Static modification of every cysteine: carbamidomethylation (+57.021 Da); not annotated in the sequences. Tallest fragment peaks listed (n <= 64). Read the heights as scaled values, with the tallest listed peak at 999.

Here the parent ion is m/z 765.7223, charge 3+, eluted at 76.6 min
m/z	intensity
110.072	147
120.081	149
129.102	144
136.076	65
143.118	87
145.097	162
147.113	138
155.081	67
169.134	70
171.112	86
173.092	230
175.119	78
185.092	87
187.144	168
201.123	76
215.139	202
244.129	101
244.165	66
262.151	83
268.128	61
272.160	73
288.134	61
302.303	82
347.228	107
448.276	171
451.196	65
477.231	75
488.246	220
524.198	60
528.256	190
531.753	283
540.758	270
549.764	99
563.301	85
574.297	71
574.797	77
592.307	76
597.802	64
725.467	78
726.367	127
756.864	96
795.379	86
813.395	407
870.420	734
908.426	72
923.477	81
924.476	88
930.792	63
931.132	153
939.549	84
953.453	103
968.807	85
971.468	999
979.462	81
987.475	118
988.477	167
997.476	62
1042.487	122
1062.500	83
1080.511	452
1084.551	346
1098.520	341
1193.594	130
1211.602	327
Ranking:
  TAAFHPTSPSTIITGSYDTTVK [98%]
Modifications: none | Molecular formula: C102H159N25O35 | Error: +0.9 ppm | Explained intensity: 70% | Cleavages seen: 13 of 21 | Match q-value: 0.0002 | Protein: Conserved WD40 repeat-containing protein (A0A0F7SKH4) | Position in protein: 171-192 | Protein's organism: Phaffia rhodozyma | Residues the ladder does not order: T1-A2, F4-H5, P6-S8, P9-S10, G15-Y17, T20-V21
Explained peaks: 110.072 is immonium H | 120.081 is immonium F | 129.102 is y1-H2O | 136.076 is immonium Y | 145.097 is a2 | 147.113 is y1 | 155.081 is b2-H2O | 173.092 is b2 | 185.092 is internal SP | 187.144 is internal TI-CO | 201.123 is internal TV | 215.139 is internal TI | 244.129 is b3 | 272.160 is internal ITG | 347.228 is y3 | 448.276 is y4 | 477.231 is y9-H2O 2+ | 528.256 is b5 | 540.758 is b11-H2O 2+ | 549.764 is b11 2+ | 563.301 is y5 | 795.379 is b8-H2O | 813.395 is b8 | 870.420 is y8 | 953.453 is y9-H2O | 971.468 is y9 | 979.462 is b10-H2O | 997.476 is b10 | 1080.511 is b11-H2O | 1084.551 is y10 | 1098.520 is b11 | 1193.594 is b12-H2O | 1211.602 is b12

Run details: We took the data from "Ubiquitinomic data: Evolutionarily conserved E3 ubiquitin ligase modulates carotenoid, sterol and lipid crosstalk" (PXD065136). The sample analysed here came from Phaffia rhodozyma. Experimental condition: strain: CBS 6938; genotype: wild type; material: cells; time: 12 h culture; extract: K-ε-GG ubiquitin remnant peptide enrichment. The peptides result from digestion with trypsin. The spectra come from Q Exactive HF-X, and fragmentation was by HCD.